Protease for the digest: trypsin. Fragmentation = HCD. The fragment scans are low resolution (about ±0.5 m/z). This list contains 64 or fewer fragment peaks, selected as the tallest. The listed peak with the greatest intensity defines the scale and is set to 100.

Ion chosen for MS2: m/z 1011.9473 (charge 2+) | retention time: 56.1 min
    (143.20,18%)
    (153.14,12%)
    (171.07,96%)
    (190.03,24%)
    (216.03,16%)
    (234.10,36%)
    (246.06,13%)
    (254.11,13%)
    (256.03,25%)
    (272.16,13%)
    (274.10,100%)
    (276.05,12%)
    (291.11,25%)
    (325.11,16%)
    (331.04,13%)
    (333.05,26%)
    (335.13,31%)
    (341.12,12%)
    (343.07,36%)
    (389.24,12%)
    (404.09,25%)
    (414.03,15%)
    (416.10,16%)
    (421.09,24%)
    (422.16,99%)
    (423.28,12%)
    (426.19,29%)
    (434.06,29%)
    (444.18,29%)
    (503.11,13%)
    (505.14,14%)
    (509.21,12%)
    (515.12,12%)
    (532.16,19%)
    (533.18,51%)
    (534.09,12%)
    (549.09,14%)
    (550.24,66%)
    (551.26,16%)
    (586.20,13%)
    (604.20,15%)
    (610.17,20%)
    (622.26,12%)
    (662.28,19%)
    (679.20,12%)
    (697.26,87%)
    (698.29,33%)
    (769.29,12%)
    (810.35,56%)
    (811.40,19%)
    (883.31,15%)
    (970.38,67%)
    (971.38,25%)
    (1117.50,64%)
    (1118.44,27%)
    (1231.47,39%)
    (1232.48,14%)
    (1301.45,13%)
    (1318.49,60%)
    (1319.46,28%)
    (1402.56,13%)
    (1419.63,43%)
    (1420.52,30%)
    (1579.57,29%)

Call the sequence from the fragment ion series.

The precursor appears at m/z 1011.9473 with charge 2+; its neutral mass is 2021.880 Da.

The y ladder begins at 19.018 (water plus a proton) and is read from the C-terminus:
y2 234.10: +215.08 = perhaps K/Q + S, or N + T (order unknown)
y3 335.13: +101.03 = T
y4 422.16: +87.03 = S
y5 550.24: +128.08 = K/Q
y6 697.26: +147.02 = F
y7 810.35: +113.09 = L/I
y8 970.38: +160.03 = C(+57.02)
y9 1117.50: +147.12 = F
y10 1231.47: +113.97 = N
y11 1318.49: +87.02 = S
y12 1419.63: +101.14 = T
y13 1579.57: +159.94 = C(+57.02)
Taking the last y ion from MH+ leaves 443.32 = a stretch that the mass alone does not identify

Stepping through the b ions from the N-terminus, beginning from a proton (1.007):
b2 171.07: +170.06 = perhaps A + V, or G + L/I (order unknown)
b3 272.16: +101.09 = T
b4 444.18: +172.02 = D(+57.02)
b5 604.20: +160.02 = C(+57.02)

That gives (170.06 Da)TD(+57.02)C(+57.02)TSNFC(+57.02)LF(K/Q)ST(215.08 Da); these steps do not settle the rest. Each L may be isoleucine.

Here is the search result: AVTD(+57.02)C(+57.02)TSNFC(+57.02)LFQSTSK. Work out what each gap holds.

170.06: AV, 170.106 by calculation
215.08: SK, 215.127 by calculation
The whole peptide comes to 2021.882 Da, against 2021.880 measured.

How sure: very likely
Matched peaks:
m/z 422.16: y4
m/z 171.07: b2
m/z 697.26: y6
m/z 970.38: y8
m/z 550.24: y5
m/z 1117.50: y9
m/z 1318.49: y11
m/z 810.35: y7
m/z 533.18: y5-NH3
m/z 1419.63: y12
m/z 1231.47: y10
m/z 234.10: y2
m/z 698.29: y6 isotope
m/z 335.13: y3
m/z 1420.52: y12 isotope
m/z 1579.57: y13
m/z 444.18: b4
m/z 426.19: b4-H2O
m/z 1319.46: y11 isotope
m/z 1118.44: y9 isotope
m/z 404.09: y4-H2O
m/z 971.38: y8 isotope
m/z 811.40: y7 isotope
m/z 532.16: y5-H2O
m/z 143.20: a2
m/z 216.03: y2-H2O
m/z 551.26: y5 isotope
m/z 416.10: a4
m/z 604.20: b5
m/z 1232.48: y10 isotope
m/z 272.16: b3
m/z 1402.56: y12-NH3
m/z 254.11: b3-H2O
m/z 586.20: b5-H2O
m/z 423.28: y4 isotope
m/z 534.09: y5-NH3 isotope
m/z 679.20: y6-H2O
m/z 153.14: b2-H2O